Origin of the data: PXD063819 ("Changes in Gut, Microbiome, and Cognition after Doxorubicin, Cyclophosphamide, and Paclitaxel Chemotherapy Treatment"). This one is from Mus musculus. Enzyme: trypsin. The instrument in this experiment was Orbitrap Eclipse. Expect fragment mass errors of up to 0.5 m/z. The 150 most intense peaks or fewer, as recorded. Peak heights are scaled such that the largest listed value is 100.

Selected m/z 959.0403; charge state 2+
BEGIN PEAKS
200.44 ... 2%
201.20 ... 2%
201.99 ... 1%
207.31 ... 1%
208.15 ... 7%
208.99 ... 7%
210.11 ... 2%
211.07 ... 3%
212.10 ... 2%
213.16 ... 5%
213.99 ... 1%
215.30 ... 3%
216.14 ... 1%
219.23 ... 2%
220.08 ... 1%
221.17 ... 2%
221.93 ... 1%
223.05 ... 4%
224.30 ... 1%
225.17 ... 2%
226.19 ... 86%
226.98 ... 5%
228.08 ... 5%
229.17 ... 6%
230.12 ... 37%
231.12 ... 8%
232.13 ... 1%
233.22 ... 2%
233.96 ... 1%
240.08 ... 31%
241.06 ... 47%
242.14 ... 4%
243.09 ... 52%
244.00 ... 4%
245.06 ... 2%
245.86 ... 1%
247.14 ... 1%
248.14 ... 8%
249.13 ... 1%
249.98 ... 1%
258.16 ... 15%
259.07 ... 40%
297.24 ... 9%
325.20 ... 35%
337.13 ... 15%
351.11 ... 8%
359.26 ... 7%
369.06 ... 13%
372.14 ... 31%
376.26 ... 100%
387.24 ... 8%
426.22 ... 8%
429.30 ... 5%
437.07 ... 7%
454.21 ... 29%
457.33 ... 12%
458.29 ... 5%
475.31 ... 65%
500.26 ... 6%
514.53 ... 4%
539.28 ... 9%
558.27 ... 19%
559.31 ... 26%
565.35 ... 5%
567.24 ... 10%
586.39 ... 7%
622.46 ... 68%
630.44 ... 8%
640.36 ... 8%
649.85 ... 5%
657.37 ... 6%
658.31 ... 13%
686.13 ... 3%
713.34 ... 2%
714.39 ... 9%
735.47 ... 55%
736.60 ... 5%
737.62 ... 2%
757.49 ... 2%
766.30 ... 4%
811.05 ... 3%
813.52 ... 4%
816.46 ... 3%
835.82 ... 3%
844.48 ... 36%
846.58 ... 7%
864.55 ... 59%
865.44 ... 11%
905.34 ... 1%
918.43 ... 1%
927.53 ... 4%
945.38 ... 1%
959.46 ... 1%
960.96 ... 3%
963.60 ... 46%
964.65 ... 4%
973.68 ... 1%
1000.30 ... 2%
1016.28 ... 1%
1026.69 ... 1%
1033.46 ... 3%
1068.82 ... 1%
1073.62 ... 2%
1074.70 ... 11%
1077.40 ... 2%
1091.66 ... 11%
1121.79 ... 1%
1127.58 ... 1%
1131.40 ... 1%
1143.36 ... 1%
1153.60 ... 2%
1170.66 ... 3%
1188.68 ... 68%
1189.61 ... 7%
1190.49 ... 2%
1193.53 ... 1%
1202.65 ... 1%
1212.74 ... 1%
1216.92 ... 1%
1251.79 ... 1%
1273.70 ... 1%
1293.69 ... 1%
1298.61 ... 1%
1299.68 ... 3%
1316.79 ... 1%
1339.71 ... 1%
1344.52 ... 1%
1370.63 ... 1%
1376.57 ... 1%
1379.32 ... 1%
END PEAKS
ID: (+229.16)-EVATVDGLEQK(+229.16)NR (prob. 90%)
Modifications: a TMT 6/10/11-plex tag on the N-terminus and a TMT 6/10/11-plex tag on K11
Calculated mass: 1916.0733 Da
Error: -3.8 ppm
Explained intensity: 10%
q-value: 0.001
Measured neutral mass: 1916.066 Da
Order not fixed by the main ion series: V2-T4, G7-R13
Fragment matches: 1073.62 y_7, 1188.68 y_8, 359.26 b_1, 630.44 b_4, 844.48 b_6, 757.49 y_4-NH3, 1170.66 y_8-H2O, 816.46 a_6, 1189.61 y_8 13C